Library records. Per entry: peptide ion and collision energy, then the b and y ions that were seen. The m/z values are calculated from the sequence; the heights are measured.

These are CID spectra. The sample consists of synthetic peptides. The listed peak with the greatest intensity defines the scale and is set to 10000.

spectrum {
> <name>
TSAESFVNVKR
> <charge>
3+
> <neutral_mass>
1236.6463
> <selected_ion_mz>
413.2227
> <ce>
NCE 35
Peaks
[152.111,4] (y2 2+)|[175.119,231] (y1)|[189.087,2727] (b2)|
[201.645,214] (y3 2+)|[258.666,200] (y4 2+)|[260.124,129] (b3)|
[303.214,197] (y2)|[381.735,632] (y6 2+)|[389.167,291] (b4)|
[425.251,3848] (y7 2+)|[476.199,69] (b5)|[516.325,939] (y4)|
[525.291,10000] (y9 2+)|[532.275,82] (b10 2+)|[568.807,6367] (y10 2+)|
[615.394,212] (y5)|[623.267,63] (b6)|[722.336,15] (b7)|
[762.462,70] (y6)|[836.378,11] (b8)|[849.494,112] (y7)|
[935.447,5] (b9)|[978.537,2] (y8)
}

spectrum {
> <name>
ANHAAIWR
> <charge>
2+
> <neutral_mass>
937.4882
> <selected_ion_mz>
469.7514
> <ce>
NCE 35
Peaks
[175.119,384] (y1)|[186.087,282] (b2)|[233.114,7] (b5 2+)|
[273.163,5] (y4 2+)|[308.682,4] (y5 2+)|[323.146,1536] (b3)|
[361.198,864] (y2)|[377.211,10000] (y6 2+)|[382.696,40] (b7 2+)|
[394.183,1547] (b4)|[434.233,1080] (y7 2+)|[465.220,113] (b5)|
[474.282,248] (y3)|[545.319,3528] (y4)|[578.305,517] (b6)|
[616.357,3564] (y5)|[753.415,1193] (y6)|[764.384,275] (b7)|
[867.458,25] (y7)
}

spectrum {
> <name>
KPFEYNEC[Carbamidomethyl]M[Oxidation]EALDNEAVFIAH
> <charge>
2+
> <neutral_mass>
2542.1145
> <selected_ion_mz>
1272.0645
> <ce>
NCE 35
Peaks
[373.223,79] (b3)|[487.266,5015] (y4)|[502.266,975] (b4)|
[564.788,74] (y10 2+)|[586.335,1549] (y5)|[600.306,171] (y11 2+)|
[657.372,3262] (y6)|[665.329,1755] (b5)|[708.284,93] (b11 2+)|
[738.345,194] (y13 2+)|[779.372,1389] (b6)|[786.414,831] (y7)|
[818.361,332] (y14 2+)|[900.457,10000] (y8)|[908.415,4175] (b7)|
[939.904,1028] (y16 2+)|[943.882,1490] (b15 2+)|[979.401,1960] (b16 2+)|
[1015.484,6328] (y9)|[1021.435,2021] (y17 2+)|[1028.935,1190] (b17 2+)|
[1068.446,2180] (b8)|[1102.469,1451] (b18 2+)|[1128.568,4539] (y10)|
[1159.011,628] (b19 2+)|[1159.491,5386] (y19 2+)|[1199.605,3701] (y11)|
[1215.481,1192] (b9)
}

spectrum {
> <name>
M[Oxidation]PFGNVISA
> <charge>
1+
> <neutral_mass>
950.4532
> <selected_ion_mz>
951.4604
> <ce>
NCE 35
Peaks
[389.239,41] (y4)|[392.164,148] (b3)|[449.185,467] (b4)|
[503.282,256] (y5)|[560.304,401] (y6)|[563.228,1179] (b5)|
[662.297,6240] (b6)|[707.372,1254] (y7)|[775.381,10000] (b7)|
[804.425,280] (y8)|[862.413,3435] (b8)
}

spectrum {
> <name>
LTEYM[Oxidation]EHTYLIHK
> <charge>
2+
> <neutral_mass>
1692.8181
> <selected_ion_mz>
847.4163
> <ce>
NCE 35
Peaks
[284.172,1220] (y2)|[344.182,271] (b3)|[397.256,1102] (y3)|
[456.259,103] (y7 2+)|[507.245,333] (b4)|[510.340,1270] (y4)|
[511.218,224] (b8 2+)|[594.298,373] (y9 2+)|[649.292,224] (b10 2+)|
[654.280,235] (b5)|[673.403,1990] (y5)|[675.829,3926] (y10 2+)|
[740.350,3032] (y11 2+)|[774.364,10000] (b12 2+)|[774.451,10000] (y6)|
[783.323,5825] (b6)|[790.874,1335] (y12 2+)|[911.510,2646] (y7)|
[920.382,1500] (b7)|[1021.430,1376] (b8)|[1040.552,1976] (y8)|
[1184.493,1527] (b9)|[1187.588,1232] (y9)|[1297.577,2896] (b10)|
[1350.651,753] (y10)|[1410.661,7505] (b11)|[1479.694,393] (y11)|
[1547.720,765] (b12)
}

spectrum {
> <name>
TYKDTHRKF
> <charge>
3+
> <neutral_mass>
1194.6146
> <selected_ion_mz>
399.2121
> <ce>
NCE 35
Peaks
[166.086,179] (y1)|[265.118,63] (b2)|[294.174,280] (y4 2+)|
[294.181,280] (y2)|[305.148,1653] (b5 2+)|[344.698,10000] (y5 2+)|
[373.677,288] (b6 2+)|[393.213,1893] (b3)|[402.212,116] (y6 2+)|
[450.282,562] (y3)|[466.259,3179] (y7 2+)|[508.240,3525] (b4)|
[547.791,1245] (y8 2+)|[587.341,35] (y4)|[688.389,46] (y5)|
[803.416,95] (y6)
}

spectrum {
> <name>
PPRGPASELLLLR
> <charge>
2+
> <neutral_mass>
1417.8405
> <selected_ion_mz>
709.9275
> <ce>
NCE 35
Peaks
[288.203,215] (y2)|[332.182,116] (b7 2+)|[351.214,722] (b3)|
[378.753,21] (y6 2+)|[396.704,429] (b8 2+)|[401.287,345] (y3)|
[408.235,187] (b4)|[422.269,76] (y7 2+)|[453.246,1176] (b9 2+)|
[505.288,150] (b5)|[506.314,111] (y9 2+)|[509.788,1854] (b10 2+)|
[514.371,314] (y4)|[534.824,91] (y10 2+)|[566.330,1179] (b11 2+)|
[576.325,570] (b6)|[612.875,10000] (y11 2+)|[622.872,353] (b12 2+)|
[627.455,2688] (y5)|[661.401,2500] (y12 2+)|[663.357,239] (b7)|
[756.498,200] (y6)|[792.400,1914] (b8)|[843.530,420] (y7)|
[905.484,787] (b9)|[914.567,233] (y8)|[1011.620,1232] (y9)|
[1018.568,1058] (b10)|[1068.641,5361] (y10)|[1131.652,1052] (b11)|
[1224.742,103] (y11)|[1244.736,1913] (b12)|[1321.795,4] (y12)
}

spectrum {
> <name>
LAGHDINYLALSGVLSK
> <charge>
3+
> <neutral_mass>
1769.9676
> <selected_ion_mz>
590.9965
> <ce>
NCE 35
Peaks
[185.128,373] (b2)|[234.145,1198] (y2)|[242.150,153] (b3)|
[252.163,91] (y5 2+)|[304.164,60] (b6 2+)|[347.229,1750] (y3)|
[352.221,598] (y7 2+)|[361.185,269] (b7 2+)|[379.209,770] (b4)|
[387.740,414] (y8 2+)|[442.717,2666] (b8 2+)|[444.282,1501] (y9 2+)|
[446.297,1111] (y4)|[494.236,373] (b5)|[499.259,7280] (b9 2+)|
[503.319,8569] (y5)|[534.777,10000] (b10 2+)|[607.320,139] (b6)|
[634.835,9736] (b12 2+)|[639.377,505] (y12 2+)|[663.346,894] (b13 2+)|
[696.890,305] (y13 2+)|[703.435,6172] (y7)|[712.880,2668] (b14 2+)|
[721.363,964] (b7)|[765.420,1407] (y14 2+)|[769.422,4109] (b15 2+)|
[774.472,8848] (y8)|[793.930,977] (y15 2+)|[812.938,2252] (b16 2+)|
[829.449,464] (y16 2+)|[884.426,2317] (b8)|[887.556,878] (y9)|
[997.510,916] (b9)|[1050.619,201] (y10)|[1068.547,1549] (b10)|
[1164.662,25] (y11)|[1181.631,75] (b11)|[1268.663,17] (b12)|
[1325.685,10] (b13)|[1424.753,9] (b14)
}

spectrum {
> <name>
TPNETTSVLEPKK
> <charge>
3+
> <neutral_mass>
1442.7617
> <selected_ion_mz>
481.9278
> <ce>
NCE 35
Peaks
[147.113,248] (y1)|[186.634,379] (y3 2+)|[199.108,965] (b2)|
[251.155,28] (y4 2+)|[275.208,176] (y2)|[307.697,2734] (y5 2+)|
[357.231,1883] (y6 2+)|[372.261,4731] (y3)|[400.747,1197] (y7 2+)|
[442.193,746] (b4)|[451.271,330] (y8 2+)|[501.303,4268] (y4)|
[543.241,467] (b5)|[566.316,1211] (y10 2+)|[614.387,7575] (y5)|
[623.338,10000] (y11 2+)|[644.289,427] (b6)|[649.335,778] (b12 2+)|
[671.864,2731] (y12 2+)|[713.456,4047] (y6)|[731.321,1893] (b7)|
[800.488,565] (y7)|[830.389,2435] (b8)|[901.535,148] (y8)|
[943.473,543] (b9)|[1002.583,139] (y9)|[1072.516,311] (b10)
}